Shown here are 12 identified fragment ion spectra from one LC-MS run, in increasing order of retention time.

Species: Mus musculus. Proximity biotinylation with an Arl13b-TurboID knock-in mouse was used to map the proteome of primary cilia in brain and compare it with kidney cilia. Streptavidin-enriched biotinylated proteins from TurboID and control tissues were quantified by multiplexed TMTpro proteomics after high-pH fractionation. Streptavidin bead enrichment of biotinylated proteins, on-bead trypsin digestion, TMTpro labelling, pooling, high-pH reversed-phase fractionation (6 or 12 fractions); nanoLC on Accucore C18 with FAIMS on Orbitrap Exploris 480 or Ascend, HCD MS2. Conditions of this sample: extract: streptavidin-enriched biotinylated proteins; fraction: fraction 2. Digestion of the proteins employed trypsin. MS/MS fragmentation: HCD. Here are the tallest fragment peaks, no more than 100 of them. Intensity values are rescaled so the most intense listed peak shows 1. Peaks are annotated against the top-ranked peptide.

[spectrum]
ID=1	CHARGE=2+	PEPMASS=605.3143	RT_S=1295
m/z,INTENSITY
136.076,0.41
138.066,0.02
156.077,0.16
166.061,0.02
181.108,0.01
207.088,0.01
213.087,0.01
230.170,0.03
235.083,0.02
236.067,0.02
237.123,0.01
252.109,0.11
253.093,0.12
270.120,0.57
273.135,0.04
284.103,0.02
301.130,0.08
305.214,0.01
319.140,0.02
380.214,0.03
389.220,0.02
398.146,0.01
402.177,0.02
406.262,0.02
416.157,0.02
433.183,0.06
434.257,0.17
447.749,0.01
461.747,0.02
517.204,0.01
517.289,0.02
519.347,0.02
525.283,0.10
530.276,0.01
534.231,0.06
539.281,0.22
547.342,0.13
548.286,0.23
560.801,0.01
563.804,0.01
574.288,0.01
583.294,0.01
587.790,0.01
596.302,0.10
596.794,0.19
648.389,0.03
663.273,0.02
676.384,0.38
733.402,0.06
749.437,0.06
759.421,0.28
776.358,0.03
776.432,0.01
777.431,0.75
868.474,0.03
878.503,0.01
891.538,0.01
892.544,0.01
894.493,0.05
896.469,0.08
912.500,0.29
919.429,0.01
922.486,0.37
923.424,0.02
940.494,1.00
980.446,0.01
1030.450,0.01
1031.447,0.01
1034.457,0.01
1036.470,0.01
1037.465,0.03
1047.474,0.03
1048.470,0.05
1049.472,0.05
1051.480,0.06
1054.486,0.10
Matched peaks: 270.120 -> y2, 433.183 -> y3, 534.231 -> y4, 663.273 -> y5, 776.358 -> y6, 434.257 -> b1, 547.342 -> b2, 676.384 -> b3, 777.431 -> b4, 940.494 -> b5, 539.281 -> b6^2, 252.109 -> y2-H2O, 253.093 -> y2-NH3, 416.157 -> y3-NH3, 517.204 -> y4-NH3, 759.421 -> b4-H2O, 922.486 -> b5-H2O, 530.276 -> b6-H2O^2, 406.262 -> a1, 519.347 -> a2, 648.389 -> a3, 749.437 -> a4, 912.500 -> a5, 596.302 -> p-H2O^2, 596.794 -> p-NH3^2, 273.135 -> int(YH-CO), 301.130 -> int(YH), 402.177 -> int(TYH), 136.076 -> imm Y, 305.214 -> cleaved tag
Assignment: (tmtpro)-EIETYHN [90%]
Modified residues: a TMTpro tag on the N-terminus | Intensity explained: 79% | Bond coverage: 6 of 6 | Source protein: Keratin, type I cytoskeletal 9 (KRT9, P35527) | Position in protein: 450-456

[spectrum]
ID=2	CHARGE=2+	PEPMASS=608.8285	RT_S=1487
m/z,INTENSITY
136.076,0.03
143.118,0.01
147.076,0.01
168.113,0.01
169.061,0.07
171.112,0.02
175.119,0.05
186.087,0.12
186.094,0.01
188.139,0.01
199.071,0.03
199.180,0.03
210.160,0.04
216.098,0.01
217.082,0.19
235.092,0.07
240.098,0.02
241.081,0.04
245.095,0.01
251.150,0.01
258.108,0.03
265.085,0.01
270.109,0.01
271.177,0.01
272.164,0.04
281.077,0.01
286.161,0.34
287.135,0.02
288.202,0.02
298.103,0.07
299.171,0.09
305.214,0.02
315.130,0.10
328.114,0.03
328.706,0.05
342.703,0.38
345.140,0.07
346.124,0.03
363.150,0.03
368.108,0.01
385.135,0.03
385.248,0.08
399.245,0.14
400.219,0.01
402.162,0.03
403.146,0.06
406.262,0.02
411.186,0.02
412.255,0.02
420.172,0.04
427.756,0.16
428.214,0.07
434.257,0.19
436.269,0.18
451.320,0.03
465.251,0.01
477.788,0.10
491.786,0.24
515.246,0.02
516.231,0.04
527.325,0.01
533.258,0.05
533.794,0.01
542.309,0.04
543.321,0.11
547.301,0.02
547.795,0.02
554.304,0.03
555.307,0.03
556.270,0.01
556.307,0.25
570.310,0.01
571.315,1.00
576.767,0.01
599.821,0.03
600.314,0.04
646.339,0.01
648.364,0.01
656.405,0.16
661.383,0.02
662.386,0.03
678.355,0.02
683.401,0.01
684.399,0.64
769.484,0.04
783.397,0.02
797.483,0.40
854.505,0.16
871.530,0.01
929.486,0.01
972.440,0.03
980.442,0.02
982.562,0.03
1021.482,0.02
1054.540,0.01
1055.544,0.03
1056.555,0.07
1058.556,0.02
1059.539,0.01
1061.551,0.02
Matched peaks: 235.092 -> y2, 363.150 -> y3, 420.172 -> y4, 533.258 -> y5, 646.339 -> y6, 783.397 -> y7, 434.257 -> b1, 571.315 -> b2, 684.399 -> b3, 797.483 -> b4, 399.245 -> b4^2, 854.505 -> b5, 427.756 -> b5^2, 982.562 -> b6, 491.786 -> b6^2, 556.307 -> b7^2, 217.082 -> y2-H2O, 345.140 -> y3-H2O, 346.124 -> y3-NH3, 402.162 -> y4-H2O, 403.146 -> y4-NH3, 515.246 -> y5-H2O, 516.231 -> y5-NH3, 547.301 -> b7-H2O^2, 547.795 -> b7-NH3^2, 406.262 -> a1, 543.321 -> a2, 656.405 -> a3, 769.484 -> a4, 599.821 -> p-H2O^2, 600.314 -> p-NH3^2, 143.118 -> int(IG-CO), 171.112 -> int(IG), 186.087 -> int(GQ), 240.098 -> int(QE-H2O), 251.150 -> int(HI), 258.108 -> int(QE), 299.171 -> int(IGQ), 315.130 -> int(GQE), 412.255 -> int(IIGQ), 428.214 -> int(IGQE), 305.214 -> cleaved tag
Assignment: (tmtpro)-EHIIGQES [99%]
Modified residues: a TMTpro tag on the N-terminus | Intensity explained: 67% | Bond coverage: 7 of 7 | Source protein: Mitochondrial disaggregase (Clpb, Q60649) | Position in protein: 315-322

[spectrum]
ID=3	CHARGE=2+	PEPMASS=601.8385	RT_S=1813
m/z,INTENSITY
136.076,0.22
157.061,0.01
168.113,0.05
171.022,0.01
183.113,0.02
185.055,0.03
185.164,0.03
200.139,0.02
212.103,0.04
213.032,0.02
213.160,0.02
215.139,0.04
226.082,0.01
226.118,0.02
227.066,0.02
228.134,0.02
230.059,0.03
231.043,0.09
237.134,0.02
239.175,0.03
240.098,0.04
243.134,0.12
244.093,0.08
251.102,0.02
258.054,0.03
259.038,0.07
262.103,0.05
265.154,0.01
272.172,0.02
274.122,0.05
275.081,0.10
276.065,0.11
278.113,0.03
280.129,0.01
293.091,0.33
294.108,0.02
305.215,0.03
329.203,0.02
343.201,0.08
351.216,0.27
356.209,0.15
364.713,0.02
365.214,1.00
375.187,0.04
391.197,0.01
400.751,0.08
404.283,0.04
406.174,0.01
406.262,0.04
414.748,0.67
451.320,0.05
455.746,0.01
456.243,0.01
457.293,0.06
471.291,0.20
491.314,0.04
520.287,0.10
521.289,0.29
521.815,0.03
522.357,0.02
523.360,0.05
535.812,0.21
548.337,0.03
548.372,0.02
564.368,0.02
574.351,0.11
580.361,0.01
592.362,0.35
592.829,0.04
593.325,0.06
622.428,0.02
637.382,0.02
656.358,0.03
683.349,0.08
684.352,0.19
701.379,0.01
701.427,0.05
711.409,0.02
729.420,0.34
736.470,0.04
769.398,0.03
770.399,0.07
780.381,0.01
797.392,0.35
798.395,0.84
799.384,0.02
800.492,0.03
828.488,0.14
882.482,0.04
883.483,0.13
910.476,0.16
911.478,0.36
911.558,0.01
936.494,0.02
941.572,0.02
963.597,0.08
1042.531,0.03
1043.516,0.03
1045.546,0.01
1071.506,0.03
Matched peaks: 262.103 -> y2, 375.187 -> y3, 404.283 -> b1, 491.314 -> b2, 592.362 -> b3, 729.420 -> b4, 365.214 -> b4^2, 828.488 -> b5, 414.748 -> b5^2, 941.572 -> b6, 471.291 -> b6^2, 535.812 -> b7^2, 244.093 -> y2-H2O, 456.243 -> y4-H2O, 391.197 -> y7-H2O^2, 574.351 -> b3-H2O, 711.409 -> b4-H2O, 356.209 -> b4-H2O^2, 564.368 -> a3, 701.427 -> a4, 800.492 -> a5, 592.829 -> p-H2O^2, 593.325 -> p-NH3^2, 305.215 -> cleaved tag
Assignment: (tmtpro)-VSTHVIEN [99%]
Modified residues: a TMTpro tag on the N-terminus | Intensity explained: 40% | Bond coverage: 7 of 7

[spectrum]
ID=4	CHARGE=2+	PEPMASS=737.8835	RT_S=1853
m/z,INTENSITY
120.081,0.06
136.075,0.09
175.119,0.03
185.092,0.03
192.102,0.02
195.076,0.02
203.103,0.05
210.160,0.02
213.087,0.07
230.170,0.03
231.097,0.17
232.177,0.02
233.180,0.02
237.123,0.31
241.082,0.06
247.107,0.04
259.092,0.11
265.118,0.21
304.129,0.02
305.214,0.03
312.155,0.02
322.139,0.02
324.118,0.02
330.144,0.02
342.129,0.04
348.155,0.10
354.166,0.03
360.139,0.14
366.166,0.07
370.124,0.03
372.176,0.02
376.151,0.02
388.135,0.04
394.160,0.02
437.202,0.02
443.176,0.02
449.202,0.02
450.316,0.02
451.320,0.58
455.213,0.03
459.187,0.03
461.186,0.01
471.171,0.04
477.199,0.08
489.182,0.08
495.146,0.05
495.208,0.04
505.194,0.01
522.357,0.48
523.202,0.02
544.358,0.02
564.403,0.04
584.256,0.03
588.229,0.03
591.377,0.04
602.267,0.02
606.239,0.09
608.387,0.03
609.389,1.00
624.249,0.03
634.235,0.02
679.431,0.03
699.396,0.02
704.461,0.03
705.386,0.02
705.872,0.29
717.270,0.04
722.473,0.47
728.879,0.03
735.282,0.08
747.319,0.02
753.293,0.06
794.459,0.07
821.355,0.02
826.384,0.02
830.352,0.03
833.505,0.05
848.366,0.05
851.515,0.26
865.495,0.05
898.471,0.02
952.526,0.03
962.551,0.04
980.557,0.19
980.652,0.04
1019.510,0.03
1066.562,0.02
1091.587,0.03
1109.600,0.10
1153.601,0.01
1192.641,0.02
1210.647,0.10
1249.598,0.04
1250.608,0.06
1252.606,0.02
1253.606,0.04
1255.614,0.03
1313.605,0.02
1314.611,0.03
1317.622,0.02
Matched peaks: 451.320 -> y1, 522.357 -> y2, 609.389 -> y3, 722.473 -> y4, 851.515 -> y5, 980.557 -> y6, 1109.600 -> y7, 1210.647 -> y8, 265.118 -> b2, 366.166 -> b3, 495.208 -> b4, 624.249 -> b5, 753.293 -> b6, 591.377 -> y3-H2O, 704.461 -> y4-H2O, 833.505 -> y5-H2O, 962.551 -> y6-H2O, 1091.587 -> y7-H2O, 1192.641 -> y8-H2O, 247.107 -> b2-H2O, 348.155 -> b3-H2O, 477.199 -> b4-H2O, 606.239 -> b5-H2O, 735.282 -> b6-H2O, 848.366 -> b7-H2O, 237.123 -> a2, 728.879 -> p-H2O^2, 203.103 -> int(TE-CO), 213.087 -> int(TE-H2O), 231.097 -> int(TE), 241.082 -> int(EE-H2O), 259.092 -> int(EE), 342.129 -> int(TEE-H2O), 354.166 -> int(EEL-H2O), 360.139 -> int(TEE), 370.124 -> int(EEE-H2O), 372.176 -> int(EEL), 376.151 -> int(YTE-H2O), 388.135 -> int(EEE), 394.160 -> int(YTE), 489.182 -> int(TEEE), 523.202 -> int(YTEE), 136.075 -> imm Y, 305.214 -> cleaved tag
Assignment: TYTEEELSAK(tmtpro) [99%]
Modified residues: a TMTpro tag on K10 | Intensity explained: 76% | Bond coverage: 8 of 9 | Source protein: [F-actin]-monooxygenase MICAL3 (Mical3, Q8CJ19) | Position in protein: 1809-1818

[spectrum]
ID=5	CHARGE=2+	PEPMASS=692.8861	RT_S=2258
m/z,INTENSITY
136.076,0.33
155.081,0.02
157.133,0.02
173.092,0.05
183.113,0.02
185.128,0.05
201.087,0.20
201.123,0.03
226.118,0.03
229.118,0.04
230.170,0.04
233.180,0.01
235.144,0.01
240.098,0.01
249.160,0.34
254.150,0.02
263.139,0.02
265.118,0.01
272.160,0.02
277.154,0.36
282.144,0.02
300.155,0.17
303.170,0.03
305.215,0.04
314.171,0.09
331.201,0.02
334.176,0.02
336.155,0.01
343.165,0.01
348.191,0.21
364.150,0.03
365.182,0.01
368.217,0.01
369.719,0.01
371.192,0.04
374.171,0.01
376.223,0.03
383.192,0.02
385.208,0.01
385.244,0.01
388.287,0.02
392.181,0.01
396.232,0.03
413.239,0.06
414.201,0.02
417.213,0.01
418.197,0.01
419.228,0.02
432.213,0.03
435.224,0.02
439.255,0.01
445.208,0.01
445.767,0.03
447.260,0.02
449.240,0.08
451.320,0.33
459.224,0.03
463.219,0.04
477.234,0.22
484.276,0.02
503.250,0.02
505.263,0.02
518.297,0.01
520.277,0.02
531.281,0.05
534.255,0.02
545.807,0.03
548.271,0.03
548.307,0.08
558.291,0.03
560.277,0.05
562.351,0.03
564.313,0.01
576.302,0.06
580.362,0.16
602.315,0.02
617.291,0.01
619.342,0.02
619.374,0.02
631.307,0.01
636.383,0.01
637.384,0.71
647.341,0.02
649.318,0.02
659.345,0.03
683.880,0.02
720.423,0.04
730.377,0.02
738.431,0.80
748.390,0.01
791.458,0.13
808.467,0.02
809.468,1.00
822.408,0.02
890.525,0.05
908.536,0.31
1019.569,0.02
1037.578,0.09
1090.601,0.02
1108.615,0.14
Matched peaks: 451.320 -> y1, 580.362 -> y2, 637.384 -> y3, 738.431 -> y4, 809.468 -> y5, 908.536 -> y6, 1037.578 -> y7, 1108.615 -> y8, 277.154 -> b2, 348.191 -> b3, 477.234 -> b4, 576.302 -> b5, 647.341 -> b6, 748.390 -> b7, 562.351 -> y2-H2O, 619.374 -> y3-H2O, 720.423 -> y4-H2O, 791.458 -> y5-H2O, 396.232 -> y5-H2O^2, 890.525 -> y6-H2O, 445.767 -> y6-H2O^2, 1019.569 -> y7-H2O, 1090.601 -> y8-H2O, 545.807 -> y8-H2O^2, 459.224 -> b4-H2O, 558.291 -> b5-H2O, 730.377 -> b7-H2O, 249.160 -> a2, 449.240 -> a4, 548.307 -> a5, 619.342 -> a6, 683.880 -> p-H2O^2, 155.081 -> int(AT-H2O), 157.133 -> int(LA-CO), 173.092 -> int(AT), 185.128 -> int(LA), 201.087 -> int(AE), 201.123 -> int(EV-CO), 229.118 -> int(EV), 254.150 -> int(VAT-H2O), 272.160 -> int(VAT), 282.144 -> int(AEV-H2O), 300.155 -> int(AEV), 314.171 -> int(LAE), 371.192 -> int(AEVA), 413.239 -> int(LAEV), 136.076 -> imm Y, 305.215 -> cleaved tag
Assignment: YLAEVATGEK(tmtpro) [99%]
Modified residues: a TMTpro tag on K10 | Intensity explained: 86% | Bond coverage: 8 of 9 | Source protein: 14-3-3 protein gamma (Ywhag, P61982) | Position in protein: 133-142

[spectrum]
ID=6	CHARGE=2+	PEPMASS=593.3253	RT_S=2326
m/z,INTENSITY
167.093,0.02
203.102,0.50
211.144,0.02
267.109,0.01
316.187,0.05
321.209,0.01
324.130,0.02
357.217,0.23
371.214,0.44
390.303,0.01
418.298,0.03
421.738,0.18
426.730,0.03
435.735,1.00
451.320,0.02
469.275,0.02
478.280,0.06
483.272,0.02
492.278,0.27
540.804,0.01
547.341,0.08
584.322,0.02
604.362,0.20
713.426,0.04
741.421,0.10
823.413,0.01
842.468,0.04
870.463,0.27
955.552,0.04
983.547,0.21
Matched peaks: 203.102 -> y2, 316.187 -> y3, 418.298 -> b1, 547.341 -> b2, 604.362 -> b3, 741.421 -> b4, 371.214 -> b4^2, 870.463 -> b5, 435.735 -> b5^2, 983.547 -> b6, 492.278 -> b6^2, 540.804 -> b7^2, 426.730 -> b5-H2O^2, 483.272 -> b6-H2O^2, 390.303 -> a1, 713.426 -> a4, 842.468 -> a5, 955.552 -> a6, 584.322 -> p-H2O^2, 211.144 -> int(LP), 267.109 -> int(HE), 324.130 -> int(EGH)
Assignment: (tmtpro)-LEGHELPS [99%]
Modified residues: a TMTpro tag on the N-terminus | Intensity explained: 86% | Bond coverage: 7 of 7 | Source protein: EH domain-containing protein 3 (Ehd3, Q9QXY6) | Position in protein: 512-519

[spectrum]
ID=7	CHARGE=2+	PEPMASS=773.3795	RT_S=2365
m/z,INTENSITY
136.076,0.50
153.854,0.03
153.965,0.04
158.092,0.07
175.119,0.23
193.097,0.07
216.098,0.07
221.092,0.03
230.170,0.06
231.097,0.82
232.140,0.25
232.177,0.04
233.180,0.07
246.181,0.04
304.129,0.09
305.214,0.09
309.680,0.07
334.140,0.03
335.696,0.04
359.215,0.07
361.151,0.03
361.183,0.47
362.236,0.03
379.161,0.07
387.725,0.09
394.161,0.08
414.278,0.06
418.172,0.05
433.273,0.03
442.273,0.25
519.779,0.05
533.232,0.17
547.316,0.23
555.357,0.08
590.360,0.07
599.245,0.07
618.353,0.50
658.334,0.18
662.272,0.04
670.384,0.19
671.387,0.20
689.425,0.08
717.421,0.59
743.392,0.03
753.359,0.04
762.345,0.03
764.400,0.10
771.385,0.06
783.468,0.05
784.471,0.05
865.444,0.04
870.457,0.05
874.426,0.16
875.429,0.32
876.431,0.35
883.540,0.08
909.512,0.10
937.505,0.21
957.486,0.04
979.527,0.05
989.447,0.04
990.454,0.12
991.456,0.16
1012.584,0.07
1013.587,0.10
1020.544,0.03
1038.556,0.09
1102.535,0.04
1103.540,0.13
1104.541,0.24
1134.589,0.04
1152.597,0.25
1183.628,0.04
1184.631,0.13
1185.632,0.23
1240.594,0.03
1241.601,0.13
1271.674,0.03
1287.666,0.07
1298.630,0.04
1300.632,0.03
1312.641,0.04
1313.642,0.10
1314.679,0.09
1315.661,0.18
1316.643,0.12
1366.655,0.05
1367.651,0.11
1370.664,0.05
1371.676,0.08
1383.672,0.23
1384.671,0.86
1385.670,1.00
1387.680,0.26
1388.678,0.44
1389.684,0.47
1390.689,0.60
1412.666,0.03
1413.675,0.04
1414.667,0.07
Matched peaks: 231.097 -> y2, 394.161 -> y3, 362.236 -> b1, 433.273 -> b2, 547.316 -> b3, 618.353 -> b4, 717.421 -> b5, 937.505 -> b7, 1038.556 -> b8, 1152.597 -> b9, 1315.661 -> b10, 1020.544 -> b8-H2O, 1134.589 -> b9-H2O, 1298.630 -> b10-NH3, 590.360 -> a4, 689.425 -> a5, 909.512 -> a7, 1287.666 -> a10, 361.151 -> int(YTN-H2O), 379.161 -> int(YTN), 136.076 -> imm Y, 305.214 -> cleaved tag
Assignment: (tmtpro)-GANAVGYTNYPD [99%]
Modified residues: a TMTpro tag on the N-terminus | Intensity explained: 28% | Bond coverage: 9 of 11

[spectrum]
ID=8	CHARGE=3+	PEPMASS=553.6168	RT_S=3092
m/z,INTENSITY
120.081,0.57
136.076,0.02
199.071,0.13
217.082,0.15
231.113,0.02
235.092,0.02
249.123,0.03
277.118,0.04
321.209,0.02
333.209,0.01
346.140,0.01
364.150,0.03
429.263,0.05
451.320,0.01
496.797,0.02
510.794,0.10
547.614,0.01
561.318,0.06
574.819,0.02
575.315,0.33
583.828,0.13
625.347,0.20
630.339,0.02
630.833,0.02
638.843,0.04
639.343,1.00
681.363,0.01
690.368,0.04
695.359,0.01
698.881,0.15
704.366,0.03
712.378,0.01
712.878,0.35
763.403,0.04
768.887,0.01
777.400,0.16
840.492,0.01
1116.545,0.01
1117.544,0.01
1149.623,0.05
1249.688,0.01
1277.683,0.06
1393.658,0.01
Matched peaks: 235.092 -> y2, 429.263 -> b5^2, 510.794 -> b6^2, 1149.623 -> b7, 575.315 -> b7^2, 1277.683 -> b8, 639.343 -> b8^2, 712.878 -> b9^2, 777.400 -> b10^2, 217.082 -> y2-H2O, 364.150 -> y3-H2O, 840.492 -> b5-NH3, 630.339 -> b8-H2O^2, 630.833 -> b8-NH3^2, 704.366 -> b9-NH3^2, 768.887 -> b10-NH3^2, 1249.688 -> a8, 547.614 -> p-H2O^3, 249.123 -> int(FE-CO), 277.118 -> int(FE), 120.081 -> imm F, 136.076 -> imm Y
Assignment: (tmtpro)-IRPGEYEQFES [99%]
Modified residues: a TMTpro tag on the N-terminus | Intensity explained: 76% | Bond coverage: 6 of 10 | Source protein: Band 4.1-like protein 1 (Epb41l1, Q9Z2H5) | Position in protein: 338-348

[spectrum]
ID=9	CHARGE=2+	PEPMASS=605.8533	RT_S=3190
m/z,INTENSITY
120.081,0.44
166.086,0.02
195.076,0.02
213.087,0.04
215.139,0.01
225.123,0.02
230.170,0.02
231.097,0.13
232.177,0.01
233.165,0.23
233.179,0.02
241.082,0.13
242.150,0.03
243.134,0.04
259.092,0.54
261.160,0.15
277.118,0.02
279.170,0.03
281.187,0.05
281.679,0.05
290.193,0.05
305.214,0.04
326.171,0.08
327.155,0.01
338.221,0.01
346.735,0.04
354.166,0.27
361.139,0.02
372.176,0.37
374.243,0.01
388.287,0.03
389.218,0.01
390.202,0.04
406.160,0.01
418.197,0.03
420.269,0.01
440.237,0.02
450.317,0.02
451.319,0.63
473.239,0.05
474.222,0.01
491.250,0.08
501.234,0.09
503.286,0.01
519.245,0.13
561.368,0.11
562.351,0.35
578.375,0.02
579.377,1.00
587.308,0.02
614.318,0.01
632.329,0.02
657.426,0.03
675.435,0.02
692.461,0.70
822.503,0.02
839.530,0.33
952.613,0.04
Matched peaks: 451.319 -> y1, 579.377 -> y2, 692.461 -> y3, 839.530 -> y4, 420.269 -> y4^2, 952.613 -> y5, 259.092 -> b2, 372.176 -> b3, 519.245 -> b4, 632.329 -> b5, 561.368 -> y2-H2O, 562.351 -> y2-NH3, 675.435 -> y3-NH3, 822.503 -> y4-NH3, 241.082 -> b2-H2O, 354.166 -> b3-H2O, 501.234 -> b4-H2O, 614.318 -> b5-H2O, 231.097 -> a2, 491.250 -> a4, 215.139 -> int(EL-CO), 225.123 -> int(EL-H2O), 233.165 -> int(LF-CO), 242.150 -> int(IQ), 243.134 -> int(EL), 261.160 -> int(LF), 374.243 -> int(LFI), 389.218 -> int(FIQ), 390.202 -> int(ELF), 503.286 -> int(ELFI), 120.081 -> imm F, 305.214 -> cleaved tag
Assignment: EELFIQK(tmtpro) [99%]
Modified residues: a TMTpro tag on K7 | Intensity explained: 89% | Bond coverage: 5 of 6 | Source protein: Serine/threonine-protein phosphatase 2A 56 kDa regulatory subunit (Ppp2r5d, Q7TNL5) | Position in protein: 108-114

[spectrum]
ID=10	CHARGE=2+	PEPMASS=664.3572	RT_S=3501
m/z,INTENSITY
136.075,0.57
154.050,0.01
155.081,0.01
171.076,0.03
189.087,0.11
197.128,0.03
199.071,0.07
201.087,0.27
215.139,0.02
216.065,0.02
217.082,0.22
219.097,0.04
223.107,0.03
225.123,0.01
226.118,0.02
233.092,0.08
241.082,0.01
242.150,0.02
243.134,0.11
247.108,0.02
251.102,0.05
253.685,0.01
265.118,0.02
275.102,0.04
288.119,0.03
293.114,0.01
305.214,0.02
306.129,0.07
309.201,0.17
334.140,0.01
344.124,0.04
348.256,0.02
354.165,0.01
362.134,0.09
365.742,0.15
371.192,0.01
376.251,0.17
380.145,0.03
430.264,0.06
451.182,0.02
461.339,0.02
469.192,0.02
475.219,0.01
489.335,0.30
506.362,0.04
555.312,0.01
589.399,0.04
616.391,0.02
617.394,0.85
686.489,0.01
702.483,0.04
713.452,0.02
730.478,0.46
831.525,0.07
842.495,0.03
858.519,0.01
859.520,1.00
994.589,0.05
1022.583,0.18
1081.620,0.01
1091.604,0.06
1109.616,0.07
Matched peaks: 219.097 -> y2, 306.129 -> y3, 469.192 -> y4, 376.251 -> b1, 489.335 -> b2, 617.394 -> b3, 730.478 -> b4, 859.520 -> b5, 1022.583 -> b6, 1109.616 -> b7, 201.087 -> y2-H2O, 288.119 -> y3-H2O, 451.182 -> y4-H2O, 713.452 -> b4-NH3, 842.495 -> b5-NH3, 1091.604 -> b7-H2O, 348.256 -> a1, 461.339 -> a2, 589.399 -> a3, 702.483 -> a4, 831.525 -> a5, 994.589 -> a6, 1081.620 -> a7, 189.087 -> int(SE-CO), 199.071 -> int(SE-H2O), 215.139 -> int(LE-CO), 217.082 -> int(SE), 223.107 -> int(YS-CO), 225.123 -> int(LE-H2O), 233.092 -> int(YS-H2O), 242.150 -> int(IQ), 243.134 -> int(LE), 251.102 -> int(YS), 265.118 -> int(EY-CO), 275.102 -> int(EY-H2O), 293.114 -> int(EY), 362.134 -> int(EYS-H2O), 371.192 -> int(QLE), 380.145 -> int(EYS), 136.075 -> imm Y, 305.214 -> cleaved tag
Assignment: (tmtpro)-AIQLEYSEA [99%]
Modified residues: a TMTpro tag on the N-terminus | Intensity explained: 88% | Bond coverage: 7 of 8 | Source protein: 26S proteasome non-ATPase regulatory subunit 3 (Psmd3, P14685) | Position in protein: 293-301

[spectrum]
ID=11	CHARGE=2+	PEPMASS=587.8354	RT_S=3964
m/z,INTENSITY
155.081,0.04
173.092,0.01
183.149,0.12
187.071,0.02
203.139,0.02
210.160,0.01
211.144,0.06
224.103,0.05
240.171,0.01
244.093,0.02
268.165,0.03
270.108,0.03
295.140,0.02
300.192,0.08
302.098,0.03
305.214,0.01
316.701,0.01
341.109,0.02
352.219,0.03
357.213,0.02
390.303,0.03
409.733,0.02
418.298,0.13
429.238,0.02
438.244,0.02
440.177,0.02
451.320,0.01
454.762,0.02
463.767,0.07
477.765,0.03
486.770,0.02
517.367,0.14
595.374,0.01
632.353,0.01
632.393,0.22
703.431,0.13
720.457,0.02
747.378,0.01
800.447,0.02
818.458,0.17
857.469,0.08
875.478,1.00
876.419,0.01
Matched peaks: 203.139 -> y2, 300.192 -> y3, 357.213 -> y4, 418.298 -> b1, 517.367 -> b2, 632.393 -> b3, 703.431 -> b4, 818.458 -> b5, 875.478 -> b6, 800.447 -> b5-H2O, 857.469 -> b6-H2O, 390.303 -> a1, 155.081 -> int(GP), 183.149 -> int(PL-CO), 187.071 -> int(DA), 211.144 -> int(PL), 244.093 -> int(ADG), 268.165 -> int(GPL), 270.108 -> int(DGP), 302.098 -> int(DAD), 305.214 -> cleaved tag
Assignment: (tmtpro)-LVDADGPLA [99%]
Modified residues: a TMTpro tag on the N-terminus | Intensity explained: 84% | Bond coverage: 7 of 8 | Source protein: Disintegrin and metalloproteinase domain-containing protein 10 (Adam10, O35598) | Position in protein: 648-656

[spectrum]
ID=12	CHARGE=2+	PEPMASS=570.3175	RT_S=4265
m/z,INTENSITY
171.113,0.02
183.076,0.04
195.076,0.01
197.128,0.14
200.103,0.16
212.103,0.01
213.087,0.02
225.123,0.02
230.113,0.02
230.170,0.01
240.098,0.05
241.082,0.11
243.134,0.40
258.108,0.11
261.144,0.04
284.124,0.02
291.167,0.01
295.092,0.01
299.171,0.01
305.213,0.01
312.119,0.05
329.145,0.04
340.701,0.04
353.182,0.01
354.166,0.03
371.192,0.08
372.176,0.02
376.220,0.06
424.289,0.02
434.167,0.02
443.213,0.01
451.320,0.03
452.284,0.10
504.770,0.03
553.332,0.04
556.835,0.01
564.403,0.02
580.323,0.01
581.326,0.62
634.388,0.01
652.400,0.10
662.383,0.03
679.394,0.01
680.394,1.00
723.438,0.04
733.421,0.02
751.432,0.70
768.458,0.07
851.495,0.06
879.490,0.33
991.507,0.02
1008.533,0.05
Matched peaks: 261.144 -> y2, 452.284 -> b1, 581.326 -> b2, 680.394 -> b3, 751.432 -> b4, 879.490 -> b5, 1008.533 -> b6, 243.134 -> y2-H2O, 371.192 -> y3-H2O, 372.176 -> y3-NH3, 443.213 -> y4-NH3, 662.383 -> b3-H2O, 733.421 -> b4-H2O, 991.507 -> b6-NH3, 424.289 -> a1, 553.332 -> a2, 652.400 -> a3, 723.438 -> a4, 851.495 -> a5, 171.113 -> int(VA), 200.103 -> int(AQ), 230.113 -> int(QE-CO), 240.098 -> int(QE-H2O), 258.108 -> int(QE), 299.171 -> int(VAQ), 329.145 -> int(AQE), 305.213 -> cleaved tag
Assignment: (tmtpro)-FEVAQEL [99%]
Modified residues: a TMTpro tag on the N-terminus | Intensity explained: 83% | Bond coverage: 6 of 6 | Source protein: Microtubule-associated protein 2 (Map2, P20357) | Position in protein: 1078-1084